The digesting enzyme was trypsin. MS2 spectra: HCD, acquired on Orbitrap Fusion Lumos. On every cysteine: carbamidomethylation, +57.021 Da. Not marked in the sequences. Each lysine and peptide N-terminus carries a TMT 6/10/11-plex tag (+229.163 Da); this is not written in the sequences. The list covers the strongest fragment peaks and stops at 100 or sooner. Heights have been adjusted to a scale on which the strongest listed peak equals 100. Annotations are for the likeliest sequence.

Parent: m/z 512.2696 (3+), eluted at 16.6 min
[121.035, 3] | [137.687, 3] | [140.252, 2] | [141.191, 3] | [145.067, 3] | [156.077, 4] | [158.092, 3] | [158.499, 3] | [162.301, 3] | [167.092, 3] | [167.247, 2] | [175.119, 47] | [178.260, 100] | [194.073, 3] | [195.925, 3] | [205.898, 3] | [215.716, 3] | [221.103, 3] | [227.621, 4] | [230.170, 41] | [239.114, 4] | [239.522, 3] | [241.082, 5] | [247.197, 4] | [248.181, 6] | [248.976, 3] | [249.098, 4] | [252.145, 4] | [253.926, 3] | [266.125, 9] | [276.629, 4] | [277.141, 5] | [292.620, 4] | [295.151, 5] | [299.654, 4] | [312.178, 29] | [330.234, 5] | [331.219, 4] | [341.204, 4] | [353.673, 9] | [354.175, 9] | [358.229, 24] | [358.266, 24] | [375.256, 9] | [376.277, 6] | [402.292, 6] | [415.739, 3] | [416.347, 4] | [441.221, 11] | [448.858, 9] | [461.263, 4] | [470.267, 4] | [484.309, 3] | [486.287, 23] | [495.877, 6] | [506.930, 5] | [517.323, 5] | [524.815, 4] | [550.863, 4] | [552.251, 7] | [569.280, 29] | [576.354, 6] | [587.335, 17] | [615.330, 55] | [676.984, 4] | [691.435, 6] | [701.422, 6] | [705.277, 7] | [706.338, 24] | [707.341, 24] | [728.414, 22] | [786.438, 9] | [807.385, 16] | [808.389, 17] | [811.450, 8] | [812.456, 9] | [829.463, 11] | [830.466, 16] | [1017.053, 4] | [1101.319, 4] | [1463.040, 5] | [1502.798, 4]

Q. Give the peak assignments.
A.
y1 175.119
y2 312.178
y3 441.221
y4 569.280
y5 706.338
y5 2+ 353.673
y6 807.385
b1 358.229
b2 486.287
b3 615.330
b4 728.414
b5 829.463
y1-NH3 158.092
y2-NH3 295.151
y4-NH3 552.251
y4-NH3 2+ 276.629
b5-H2O 811.450
a1 330.234
a3 587.335
int(TH-H2O) 221.103
int(TH) 239.114
int(HQ) 266.125
cleaved tag 230.170

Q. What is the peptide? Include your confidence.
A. QQELTHQEHR
ID confidence: confident, 99%

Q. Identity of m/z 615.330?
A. Ion b3 is the peak at m/z 615.330: the first 3 residues (QQE), charge 1+.

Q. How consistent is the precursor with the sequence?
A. Calculated m/z: 512.2690; error: +1.2 ppm.